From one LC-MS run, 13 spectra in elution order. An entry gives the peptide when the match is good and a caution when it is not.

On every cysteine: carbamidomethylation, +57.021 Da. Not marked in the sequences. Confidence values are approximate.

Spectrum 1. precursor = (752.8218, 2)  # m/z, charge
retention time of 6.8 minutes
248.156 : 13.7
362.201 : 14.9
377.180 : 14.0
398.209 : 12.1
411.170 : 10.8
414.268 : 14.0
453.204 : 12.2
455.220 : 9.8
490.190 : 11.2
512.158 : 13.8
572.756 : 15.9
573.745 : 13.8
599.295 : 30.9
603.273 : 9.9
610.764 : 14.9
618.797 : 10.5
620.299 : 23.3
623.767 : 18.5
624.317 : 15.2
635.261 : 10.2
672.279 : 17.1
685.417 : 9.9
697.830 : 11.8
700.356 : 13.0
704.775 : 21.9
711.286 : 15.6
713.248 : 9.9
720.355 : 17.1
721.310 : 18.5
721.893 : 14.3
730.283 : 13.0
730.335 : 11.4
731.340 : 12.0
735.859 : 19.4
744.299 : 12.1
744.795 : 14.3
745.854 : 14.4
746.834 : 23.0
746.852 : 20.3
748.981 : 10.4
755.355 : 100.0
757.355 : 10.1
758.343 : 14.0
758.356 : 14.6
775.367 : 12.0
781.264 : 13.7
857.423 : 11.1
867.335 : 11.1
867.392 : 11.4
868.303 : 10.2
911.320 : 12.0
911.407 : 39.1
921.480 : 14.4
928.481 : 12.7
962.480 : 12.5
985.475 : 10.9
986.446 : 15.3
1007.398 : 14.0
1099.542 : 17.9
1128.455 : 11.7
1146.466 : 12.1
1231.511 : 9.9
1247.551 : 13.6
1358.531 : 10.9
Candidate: GSNTCEVHFE(-h2o)NTK [40%]; alternatively GSNTCE(-h2o)VHFENTK [30%]; alternatively GSNT(-h2o)CEVHFENTK [15%]
The site of the modification is ambiguous.
Precursor neutral mass: 1503.629 Da
Peak annotations (best match): 248.156 = y2 | 362.201 = y3 | 455.220 = y4-H2O | 603.273 = y5-NH3 | 620.299 = y5 | 623.767 = y10++ | 672.279 = y11-NH3++ | 730.283 = b7-H2O | 744.299 = parent-NH3++ | 744.795 = parent-NH3++ isotope | 757.355 = y6 | 867.335 = b8-H2O | 985.475 = y8 | 1358.531 = b12

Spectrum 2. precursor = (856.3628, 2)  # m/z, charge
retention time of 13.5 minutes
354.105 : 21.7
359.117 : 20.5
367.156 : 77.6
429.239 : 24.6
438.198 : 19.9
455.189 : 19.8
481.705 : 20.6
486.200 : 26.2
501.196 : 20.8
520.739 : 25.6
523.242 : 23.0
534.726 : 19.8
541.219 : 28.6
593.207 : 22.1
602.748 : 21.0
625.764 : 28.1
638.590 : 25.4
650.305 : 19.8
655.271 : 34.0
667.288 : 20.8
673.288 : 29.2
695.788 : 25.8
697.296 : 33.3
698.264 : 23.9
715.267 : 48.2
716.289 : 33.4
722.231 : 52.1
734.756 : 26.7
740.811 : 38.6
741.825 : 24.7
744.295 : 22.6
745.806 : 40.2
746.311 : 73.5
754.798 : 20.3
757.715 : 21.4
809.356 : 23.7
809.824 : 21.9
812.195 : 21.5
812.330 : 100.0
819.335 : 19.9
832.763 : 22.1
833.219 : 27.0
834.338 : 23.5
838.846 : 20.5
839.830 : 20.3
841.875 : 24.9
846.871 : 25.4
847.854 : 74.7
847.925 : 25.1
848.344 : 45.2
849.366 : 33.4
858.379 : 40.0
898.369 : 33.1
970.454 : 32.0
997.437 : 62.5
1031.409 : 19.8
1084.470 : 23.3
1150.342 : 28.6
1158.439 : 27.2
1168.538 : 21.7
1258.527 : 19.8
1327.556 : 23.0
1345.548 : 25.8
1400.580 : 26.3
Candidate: TNWTGHGGSVSSSSYNA [80%]
Precursor neutral mass: 1710.711 Da
Peak annotations: 367.156 = y3 | 541.219 = y5 | 673.288 = b14++ | 697.296 = b6 | 745.806 = b15-H2O++ | 847.854 = parent-NH3++ | 898.369 = b9 | 997.437 = b10 | 1084.470 = b11 | 1258.527 = b13 | 1327.556 = b14-H2O | 1345.548 = b14

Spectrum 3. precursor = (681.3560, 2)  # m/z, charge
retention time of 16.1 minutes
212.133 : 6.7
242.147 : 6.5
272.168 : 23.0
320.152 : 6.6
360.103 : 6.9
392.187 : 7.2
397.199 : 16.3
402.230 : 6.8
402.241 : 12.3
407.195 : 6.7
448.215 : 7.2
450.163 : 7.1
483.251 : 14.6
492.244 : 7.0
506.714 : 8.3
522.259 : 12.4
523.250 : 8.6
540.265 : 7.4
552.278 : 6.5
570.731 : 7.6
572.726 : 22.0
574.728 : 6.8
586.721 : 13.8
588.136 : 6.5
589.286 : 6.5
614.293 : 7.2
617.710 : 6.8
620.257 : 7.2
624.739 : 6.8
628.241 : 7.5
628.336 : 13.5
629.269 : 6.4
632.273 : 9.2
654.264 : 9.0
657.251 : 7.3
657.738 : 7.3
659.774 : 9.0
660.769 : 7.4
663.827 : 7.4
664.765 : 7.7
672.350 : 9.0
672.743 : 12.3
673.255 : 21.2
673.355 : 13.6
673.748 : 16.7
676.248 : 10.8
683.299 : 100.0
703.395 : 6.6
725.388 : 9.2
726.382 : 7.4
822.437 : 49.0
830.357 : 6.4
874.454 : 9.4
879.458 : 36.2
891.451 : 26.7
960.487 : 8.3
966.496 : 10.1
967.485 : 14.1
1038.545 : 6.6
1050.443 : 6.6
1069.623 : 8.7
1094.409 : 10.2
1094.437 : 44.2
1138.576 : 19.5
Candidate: QIAT(-h2o)SGPPPEGGLR [60%]; alternatively QIATS(-h2o)GPPPEGGLR [10%]
The site of the modification is ambiguous.
Precursor neutral mass: 1360.697 Da
Peak annotations (best match): 242.147 = b2 | 402.241 = y4 | 483.251 = b5 | 522.259 = b6-H2O | 523.250 = b6-NH3 | 540.265 = b6 | 552.278 = y12-NH3++ | 628.336 = y6 | 672.350 = parent-H2O++ | 725.388 = y7 | 822.437 = y8 | 879.458 = y9 | 966.496 = y10

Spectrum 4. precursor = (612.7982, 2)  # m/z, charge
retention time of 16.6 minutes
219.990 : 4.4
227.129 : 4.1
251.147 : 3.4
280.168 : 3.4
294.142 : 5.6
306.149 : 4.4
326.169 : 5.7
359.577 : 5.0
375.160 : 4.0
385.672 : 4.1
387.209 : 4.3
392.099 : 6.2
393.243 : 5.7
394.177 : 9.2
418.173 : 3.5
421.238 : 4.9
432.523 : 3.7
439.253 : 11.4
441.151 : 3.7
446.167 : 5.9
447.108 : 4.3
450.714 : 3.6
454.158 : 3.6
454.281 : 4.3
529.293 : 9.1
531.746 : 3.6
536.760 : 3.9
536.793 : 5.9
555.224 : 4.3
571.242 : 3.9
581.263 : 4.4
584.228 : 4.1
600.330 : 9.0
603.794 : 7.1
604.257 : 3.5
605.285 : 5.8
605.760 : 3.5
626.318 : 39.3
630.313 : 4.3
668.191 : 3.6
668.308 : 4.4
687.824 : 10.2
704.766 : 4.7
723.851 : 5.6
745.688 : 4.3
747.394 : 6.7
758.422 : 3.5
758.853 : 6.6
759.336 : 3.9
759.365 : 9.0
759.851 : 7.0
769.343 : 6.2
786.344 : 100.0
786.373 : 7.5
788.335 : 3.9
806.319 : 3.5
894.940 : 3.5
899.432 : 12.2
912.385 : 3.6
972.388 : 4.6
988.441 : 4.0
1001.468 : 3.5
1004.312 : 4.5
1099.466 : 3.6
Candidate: none found
Precursor neutral mass: 1223.582 Da

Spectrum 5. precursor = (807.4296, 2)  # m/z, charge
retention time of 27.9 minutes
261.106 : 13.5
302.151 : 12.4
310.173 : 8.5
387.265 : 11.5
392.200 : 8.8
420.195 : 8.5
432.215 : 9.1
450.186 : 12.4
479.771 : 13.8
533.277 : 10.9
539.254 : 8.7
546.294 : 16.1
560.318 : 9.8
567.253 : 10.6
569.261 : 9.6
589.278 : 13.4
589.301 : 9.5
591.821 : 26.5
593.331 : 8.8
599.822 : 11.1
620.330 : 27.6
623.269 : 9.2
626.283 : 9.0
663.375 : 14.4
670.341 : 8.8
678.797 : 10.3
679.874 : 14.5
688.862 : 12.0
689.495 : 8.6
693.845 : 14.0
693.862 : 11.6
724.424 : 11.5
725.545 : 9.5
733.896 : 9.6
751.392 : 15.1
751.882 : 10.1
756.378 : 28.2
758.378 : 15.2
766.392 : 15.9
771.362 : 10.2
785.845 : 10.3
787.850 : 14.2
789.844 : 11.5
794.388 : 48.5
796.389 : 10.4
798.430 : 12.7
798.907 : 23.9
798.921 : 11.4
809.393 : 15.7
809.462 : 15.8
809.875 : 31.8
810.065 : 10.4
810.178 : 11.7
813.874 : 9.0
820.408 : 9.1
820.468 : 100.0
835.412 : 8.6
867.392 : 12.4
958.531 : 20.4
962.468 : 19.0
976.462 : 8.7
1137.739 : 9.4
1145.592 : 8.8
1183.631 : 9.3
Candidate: LNFGPQHPAAHGVLR [85%]
Formula: C73H112N24O18
Precursor neutral mass: 1612.845 Da
Termini: one end was not made by the enzyme
Peak annotations: 387.265 = y3 | 420.195 = int. GPQH | 432.215 = b4 | 533.277 = int. PAAHGV | 591.821 = y11++ | 620.330 = y12++ | 693.862 = y13++ | 766.392 = a7 | 794.388 = b7 | 798.430 = parent-H2O++ | 798.921 = parent-NH3++ | 820.468 = y8 | 962.468 = b9

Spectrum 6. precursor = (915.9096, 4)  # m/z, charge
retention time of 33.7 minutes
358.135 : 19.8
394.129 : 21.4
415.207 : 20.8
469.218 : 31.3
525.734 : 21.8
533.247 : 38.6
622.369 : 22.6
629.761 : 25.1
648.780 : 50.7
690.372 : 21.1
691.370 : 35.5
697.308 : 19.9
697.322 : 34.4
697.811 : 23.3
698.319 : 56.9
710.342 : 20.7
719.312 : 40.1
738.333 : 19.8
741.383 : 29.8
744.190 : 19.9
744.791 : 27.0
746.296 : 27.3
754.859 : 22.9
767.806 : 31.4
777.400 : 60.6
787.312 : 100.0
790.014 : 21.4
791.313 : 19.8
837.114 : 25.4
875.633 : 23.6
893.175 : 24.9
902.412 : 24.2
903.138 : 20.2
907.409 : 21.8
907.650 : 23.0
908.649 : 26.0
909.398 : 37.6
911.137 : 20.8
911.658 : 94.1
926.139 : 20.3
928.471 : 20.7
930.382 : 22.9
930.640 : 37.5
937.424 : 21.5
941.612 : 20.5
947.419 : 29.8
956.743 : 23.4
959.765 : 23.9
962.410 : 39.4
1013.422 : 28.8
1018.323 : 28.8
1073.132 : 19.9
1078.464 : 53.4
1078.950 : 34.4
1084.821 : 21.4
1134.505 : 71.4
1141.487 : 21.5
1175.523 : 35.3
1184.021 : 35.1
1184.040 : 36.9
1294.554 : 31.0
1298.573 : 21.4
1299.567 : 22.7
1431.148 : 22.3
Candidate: CIHSSAMPQNYQDSLGHEVIVNN(deam)QCSTNSLQK [60%]; alternatively CIHSSAMPQNYQDSLGHEVIVN(deam)NQCSTNSLQK [25%]
The site of the modification is ambiguous.
Precursor neutral mass: 3659.609 Da
Peak annotations (best match): 469.218 = y8++ | 533.247 = y9++ | 690.372 = y6 | 697.322 = y12++ | 710.342 = y19+++ | 777.400 = y7 | 787.312 = b7 | 911.658 = parent-NH3++++ | 937.424 = y8 | 1134.505 = b20++ | 1175.523 = b21-NH3++ | 1184.040 = b21++ | 1294.554 = y11 | 1298.573 = b23++

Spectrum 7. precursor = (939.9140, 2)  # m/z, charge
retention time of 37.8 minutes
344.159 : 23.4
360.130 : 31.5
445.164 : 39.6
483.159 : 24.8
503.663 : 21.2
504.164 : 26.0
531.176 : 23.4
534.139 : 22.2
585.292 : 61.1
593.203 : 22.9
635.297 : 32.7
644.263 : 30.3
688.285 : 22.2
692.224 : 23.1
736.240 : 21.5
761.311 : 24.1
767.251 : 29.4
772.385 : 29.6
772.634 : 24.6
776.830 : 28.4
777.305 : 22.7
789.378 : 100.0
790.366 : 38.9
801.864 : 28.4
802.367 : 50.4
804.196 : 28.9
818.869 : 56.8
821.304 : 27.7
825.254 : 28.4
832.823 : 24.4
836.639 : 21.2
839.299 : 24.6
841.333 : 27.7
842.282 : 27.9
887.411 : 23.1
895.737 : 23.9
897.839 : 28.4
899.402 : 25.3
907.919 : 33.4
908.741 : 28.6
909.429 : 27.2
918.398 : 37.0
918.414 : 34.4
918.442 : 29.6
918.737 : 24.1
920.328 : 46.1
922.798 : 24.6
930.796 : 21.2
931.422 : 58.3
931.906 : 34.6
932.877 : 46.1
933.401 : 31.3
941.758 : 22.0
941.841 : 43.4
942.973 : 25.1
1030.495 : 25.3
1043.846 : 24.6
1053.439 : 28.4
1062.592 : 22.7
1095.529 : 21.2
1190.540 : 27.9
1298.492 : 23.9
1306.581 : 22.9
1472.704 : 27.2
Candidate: NYEGM(ox)IDNYKSQVMK(carb) [30%]
Precursor neutral mass: 1877.813 Da
Peak annotations: 593.203 = b5-H2O | 821.304 = b7-H2O | 907.919 = parent-CH4SO++ | 931.422 = parent-NH3++ | 1472.704 = y12

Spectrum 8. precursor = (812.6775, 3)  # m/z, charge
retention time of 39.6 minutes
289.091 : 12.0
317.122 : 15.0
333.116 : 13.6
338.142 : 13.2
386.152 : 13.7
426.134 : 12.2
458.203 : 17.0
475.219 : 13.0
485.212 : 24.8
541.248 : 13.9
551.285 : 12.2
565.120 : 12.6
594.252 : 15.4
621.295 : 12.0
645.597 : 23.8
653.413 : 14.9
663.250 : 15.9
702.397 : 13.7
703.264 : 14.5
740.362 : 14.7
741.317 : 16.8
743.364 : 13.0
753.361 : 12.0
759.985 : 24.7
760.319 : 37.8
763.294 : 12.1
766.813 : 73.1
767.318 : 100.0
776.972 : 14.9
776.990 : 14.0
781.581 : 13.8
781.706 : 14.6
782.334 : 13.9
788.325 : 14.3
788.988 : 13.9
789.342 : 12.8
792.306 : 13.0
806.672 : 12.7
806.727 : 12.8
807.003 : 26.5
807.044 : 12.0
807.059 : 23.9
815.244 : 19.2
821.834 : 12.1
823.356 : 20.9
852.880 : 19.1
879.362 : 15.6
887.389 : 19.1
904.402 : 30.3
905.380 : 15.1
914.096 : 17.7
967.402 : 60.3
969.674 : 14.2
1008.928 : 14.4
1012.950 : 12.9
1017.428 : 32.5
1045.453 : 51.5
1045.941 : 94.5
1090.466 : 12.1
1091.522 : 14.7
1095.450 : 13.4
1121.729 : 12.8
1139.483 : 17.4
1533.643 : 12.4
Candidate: ASGMGVCQLPGESHYVSFDGSNH [90%]
Formula: C102H150N30O36S2
Precursor neutral mass: 2435.011 Da
Termini: one end was not made by the enzyme
Peak annotations: 386.152 = b5-H2O | 485.212 = b6-H2O | 663.250 = b7 | 759.985 = y21+++ | 760.319 = y21+++ isotope | 763.294 = y7 | 766.813 = y14++ | 767.318 = y14++ isotope | 806.672 = parent-H2O+++ | 807.003 = parent-NH3+++ | 823.356 = y15++ | 887.389 = y16++ | 904.402 = b9 | 967.402 = y17++ | 1045.453 = y19++ | 1139.483 = y21++

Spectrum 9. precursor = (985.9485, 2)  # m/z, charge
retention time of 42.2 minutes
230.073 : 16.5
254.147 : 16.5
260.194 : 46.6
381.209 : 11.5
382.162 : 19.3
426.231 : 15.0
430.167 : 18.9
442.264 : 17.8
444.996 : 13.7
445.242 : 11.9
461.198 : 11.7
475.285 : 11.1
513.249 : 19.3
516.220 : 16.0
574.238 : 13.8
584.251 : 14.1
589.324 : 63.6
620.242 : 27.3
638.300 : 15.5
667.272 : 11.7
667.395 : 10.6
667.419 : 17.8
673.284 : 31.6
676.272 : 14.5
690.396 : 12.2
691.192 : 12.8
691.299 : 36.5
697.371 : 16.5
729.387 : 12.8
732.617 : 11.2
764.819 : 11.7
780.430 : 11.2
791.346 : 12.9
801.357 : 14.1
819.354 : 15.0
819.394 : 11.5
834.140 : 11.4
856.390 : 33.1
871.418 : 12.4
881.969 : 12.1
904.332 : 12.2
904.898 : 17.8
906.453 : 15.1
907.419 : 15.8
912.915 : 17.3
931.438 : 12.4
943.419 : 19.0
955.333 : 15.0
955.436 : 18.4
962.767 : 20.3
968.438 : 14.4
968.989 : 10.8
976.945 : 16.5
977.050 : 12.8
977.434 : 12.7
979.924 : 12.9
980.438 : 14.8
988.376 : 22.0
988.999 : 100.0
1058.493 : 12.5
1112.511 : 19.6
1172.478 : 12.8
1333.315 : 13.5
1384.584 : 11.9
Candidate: GTTLASCQDSDFVNSQIK [45%]
Precursor neutral mass: 1969.882 Da
Peak annotations: 260.194 = y2 | 426.231 = b5-H2O | 475.285 = y4 | 589.324 = y5 | 673.284 = b7-H2O | 691.299 = b7 | 819.354 = b8 | 856.390 = y15++ | 976.945 = parent-H2O++ | 977.434 = parent-NH3++

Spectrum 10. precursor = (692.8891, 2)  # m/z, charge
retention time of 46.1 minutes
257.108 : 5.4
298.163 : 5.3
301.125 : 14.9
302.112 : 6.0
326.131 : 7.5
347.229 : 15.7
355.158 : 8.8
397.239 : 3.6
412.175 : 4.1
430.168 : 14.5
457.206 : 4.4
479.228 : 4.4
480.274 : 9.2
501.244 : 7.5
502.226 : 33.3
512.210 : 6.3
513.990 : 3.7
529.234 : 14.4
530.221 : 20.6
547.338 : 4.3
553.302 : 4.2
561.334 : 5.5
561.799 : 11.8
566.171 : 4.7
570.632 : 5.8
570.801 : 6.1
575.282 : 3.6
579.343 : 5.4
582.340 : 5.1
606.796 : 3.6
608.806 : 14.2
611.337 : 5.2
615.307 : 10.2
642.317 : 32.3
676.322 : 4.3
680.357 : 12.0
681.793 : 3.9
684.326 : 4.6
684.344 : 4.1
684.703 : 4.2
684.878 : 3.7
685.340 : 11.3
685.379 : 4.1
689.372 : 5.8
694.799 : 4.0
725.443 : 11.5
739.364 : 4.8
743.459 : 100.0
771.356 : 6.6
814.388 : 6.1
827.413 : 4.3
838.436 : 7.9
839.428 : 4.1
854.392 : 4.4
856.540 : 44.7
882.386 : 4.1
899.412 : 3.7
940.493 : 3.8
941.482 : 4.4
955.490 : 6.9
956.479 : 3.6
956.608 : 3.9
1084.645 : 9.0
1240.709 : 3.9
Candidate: unassigned
Precursor neutral mass: 1383.764 Da

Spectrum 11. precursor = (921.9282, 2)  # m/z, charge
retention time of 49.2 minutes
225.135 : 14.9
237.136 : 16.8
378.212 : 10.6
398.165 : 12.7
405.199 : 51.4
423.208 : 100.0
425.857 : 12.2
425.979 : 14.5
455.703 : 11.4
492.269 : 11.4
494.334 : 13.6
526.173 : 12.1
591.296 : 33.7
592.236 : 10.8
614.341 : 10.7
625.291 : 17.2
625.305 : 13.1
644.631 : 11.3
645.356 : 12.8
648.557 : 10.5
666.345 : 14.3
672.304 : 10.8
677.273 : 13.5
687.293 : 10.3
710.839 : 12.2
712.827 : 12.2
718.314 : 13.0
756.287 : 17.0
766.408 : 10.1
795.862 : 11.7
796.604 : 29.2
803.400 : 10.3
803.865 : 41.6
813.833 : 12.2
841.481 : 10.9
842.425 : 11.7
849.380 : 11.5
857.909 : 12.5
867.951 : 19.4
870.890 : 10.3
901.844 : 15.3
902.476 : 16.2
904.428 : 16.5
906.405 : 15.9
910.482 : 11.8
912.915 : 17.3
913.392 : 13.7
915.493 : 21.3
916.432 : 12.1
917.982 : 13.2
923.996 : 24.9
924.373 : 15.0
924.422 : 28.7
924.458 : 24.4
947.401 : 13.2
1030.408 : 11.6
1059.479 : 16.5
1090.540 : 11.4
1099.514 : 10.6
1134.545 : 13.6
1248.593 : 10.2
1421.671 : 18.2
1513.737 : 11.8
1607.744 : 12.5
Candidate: unknown
Precursor neutral mass: 1841.842 Da

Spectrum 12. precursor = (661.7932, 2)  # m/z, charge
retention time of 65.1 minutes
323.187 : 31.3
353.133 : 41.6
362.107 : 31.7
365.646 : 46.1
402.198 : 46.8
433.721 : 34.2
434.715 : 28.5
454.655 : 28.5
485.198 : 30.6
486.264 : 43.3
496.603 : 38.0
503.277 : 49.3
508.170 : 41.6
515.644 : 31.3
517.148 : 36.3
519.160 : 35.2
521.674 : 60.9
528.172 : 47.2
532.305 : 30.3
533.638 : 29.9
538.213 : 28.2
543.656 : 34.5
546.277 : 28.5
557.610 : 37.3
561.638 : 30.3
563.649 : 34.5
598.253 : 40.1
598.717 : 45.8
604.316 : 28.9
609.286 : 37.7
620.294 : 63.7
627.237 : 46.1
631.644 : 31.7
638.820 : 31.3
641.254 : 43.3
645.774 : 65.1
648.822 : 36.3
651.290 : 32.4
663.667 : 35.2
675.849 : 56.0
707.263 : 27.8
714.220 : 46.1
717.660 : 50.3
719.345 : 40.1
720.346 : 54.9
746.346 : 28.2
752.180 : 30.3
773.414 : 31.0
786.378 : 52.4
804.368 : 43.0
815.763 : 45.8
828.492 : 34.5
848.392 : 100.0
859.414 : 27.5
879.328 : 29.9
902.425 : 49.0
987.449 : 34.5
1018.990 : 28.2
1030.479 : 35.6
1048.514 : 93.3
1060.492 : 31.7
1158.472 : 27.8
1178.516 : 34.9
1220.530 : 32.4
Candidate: NCSLEDSQIEK [60%]
Precursor neutral mass: 1321.572 Da
Peak annotations: 362.107 = b3 | 719.345 = y6 | 848.392 = y7 | 1048.514 = y9 | 1158.472 = b10-H2O

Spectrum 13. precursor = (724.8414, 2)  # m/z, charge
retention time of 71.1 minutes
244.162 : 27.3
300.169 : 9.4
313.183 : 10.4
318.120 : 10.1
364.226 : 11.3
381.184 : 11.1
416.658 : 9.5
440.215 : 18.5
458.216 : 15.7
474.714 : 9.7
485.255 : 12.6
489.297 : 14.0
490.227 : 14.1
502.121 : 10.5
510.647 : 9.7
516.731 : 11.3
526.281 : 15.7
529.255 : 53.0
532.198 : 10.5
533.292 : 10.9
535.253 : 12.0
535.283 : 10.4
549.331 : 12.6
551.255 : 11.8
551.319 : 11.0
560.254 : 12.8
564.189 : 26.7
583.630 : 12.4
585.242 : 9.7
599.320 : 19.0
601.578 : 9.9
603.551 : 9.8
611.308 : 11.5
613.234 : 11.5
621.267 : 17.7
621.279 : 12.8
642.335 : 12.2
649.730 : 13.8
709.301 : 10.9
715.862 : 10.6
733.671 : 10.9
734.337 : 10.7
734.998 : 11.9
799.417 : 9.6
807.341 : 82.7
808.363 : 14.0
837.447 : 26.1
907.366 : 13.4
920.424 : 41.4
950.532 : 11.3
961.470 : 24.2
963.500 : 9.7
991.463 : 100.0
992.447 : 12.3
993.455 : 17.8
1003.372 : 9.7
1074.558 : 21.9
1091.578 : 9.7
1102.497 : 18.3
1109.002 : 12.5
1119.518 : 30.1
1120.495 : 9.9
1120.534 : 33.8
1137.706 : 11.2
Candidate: N(deam)TLQAIWMMDPK [98%]
Formula: C64H101N15O19S2
Precursor neutral mass: 1447.668 Da
Peak annotations: 244.162 = y2 | 313.183 = int. LQA | 458.216 = b4 | 490.227 = y4 | 529.255 = b5 | 551.255 = y9-H2O++ | 564.189 = int. WMMD | 621.267 = y5 | 642.335 = b6 | 807.341 = y6 | 920.424 = y7 | 991.463 = y8 | 1102.497 = y9-NH3 | 1119.518 = y9

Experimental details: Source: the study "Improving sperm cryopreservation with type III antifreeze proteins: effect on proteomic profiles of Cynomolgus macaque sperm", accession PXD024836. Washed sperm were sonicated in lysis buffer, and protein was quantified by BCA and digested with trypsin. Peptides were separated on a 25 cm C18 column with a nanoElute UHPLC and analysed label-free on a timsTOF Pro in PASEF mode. Recorded for this sample: organism: Macaca fascicularis; material: sperm. Proteins were proteolysed with trypsin. Spectra were acquired on timsTOF Pro.